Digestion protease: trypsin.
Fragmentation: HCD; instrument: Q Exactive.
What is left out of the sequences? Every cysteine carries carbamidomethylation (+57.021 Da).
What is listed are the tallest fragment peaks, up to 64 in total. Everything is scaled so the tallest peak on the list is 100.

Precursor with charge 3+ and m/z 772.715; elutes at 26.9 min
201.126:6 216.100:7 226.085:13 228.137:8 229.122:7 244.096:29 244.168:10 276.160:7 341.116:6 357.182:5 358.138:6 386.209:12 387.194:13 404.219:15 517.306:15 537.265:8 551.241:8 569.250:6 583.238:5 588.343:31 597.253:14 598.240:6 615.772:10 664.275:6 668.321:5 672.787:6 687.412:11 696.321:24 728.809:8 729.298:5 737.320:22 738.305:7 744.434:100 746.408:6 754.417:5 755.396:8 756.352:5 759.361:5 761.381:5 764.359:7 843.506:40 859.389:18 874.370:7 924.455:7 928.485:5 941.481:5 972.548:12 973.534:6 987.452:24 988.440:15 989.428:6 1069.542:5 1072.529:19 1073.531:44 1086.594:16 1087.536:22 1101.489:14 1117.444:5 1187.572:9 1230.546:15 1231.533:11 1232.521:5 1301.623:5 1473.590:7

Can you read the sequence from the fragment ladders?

Neutral mass 2315.123 Da (precursor m/z 772.715, 3+).

With water plus a proton (19.018) as the starting point, the y ladder from the C-terminus reads:
y2 276.160: +257.142 = a mass that would fit E + K, or R + T
y3 404.219: +128.059 = Q
y4 517.306: +113.087 = L/I
y5 588.343: +71.037 = A
y6 687.412: +99.069 = V
y7 744.434: +57.022 = G
y8 843.506: +99.072 = V
y9 972.548: +129.042 = E
y10 1086.594: +114.046 = N
From the last y ion to the whole peptide (MH+): 1229.54 = an unresolved gap

Start at 1.007 (a proton) and follow the b series from the N-terminus:
b2 229.122: +228.115 = a mass that would fit D + L/I, or E + V
b ion 597.253: +368.131 = an unresolved gap
b ion 696.321: +99.068 = V
b ion 859.389: +163.068 = Y
b ion 987.452: +128.063 = Q
b ion 1101.489: +114.037 = N
b ion 1230.546: +129.057 = E

Combined: [228.115 Da][368.131 Da]VYQNENEVGVALQ[257.142 Da]. These steps give only the mass of each gap. Each L may be isoleucine.

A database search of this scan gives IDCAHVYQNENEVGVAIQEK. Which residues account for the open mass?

228.115 Da is ID, whose residues add up to 228.111.
368.131 Da is C[+57.0215]AH, whose residues add up to 368.127.
257.142 Da is EK, whose residues add up to 257.138.
Calculated mass 2315.085 Da; observed 2315.123 Da.

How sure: 0.99
Marked peaks:
y7: 744.43
y8: 843.51
y5: 588.34
int(NE): 244.10
b6: 696.32
b8: 987.45
b12²⁺: 737.32
b7: 859.39
y10: 1086.59
b10: 1230.55
y4: 517.31
y3: 404.22
b9: 1101.49
b5: 597.25
y3-NH3: 387.19
int(NE-H2O): 226.09
y9: 972.55
y3-H2O: 386.21
y6: 687.41
b10²⁺: 615.77
int(GVA): 228.14
b12-NH3²⁺: 728.81
b2: 229.12
y2: 276.16
int(NE-CO): 216.10
a2: 201.13
int(NEN): 358.14
b11²⁺: 672.79
b11-NH3²⁺: 664.28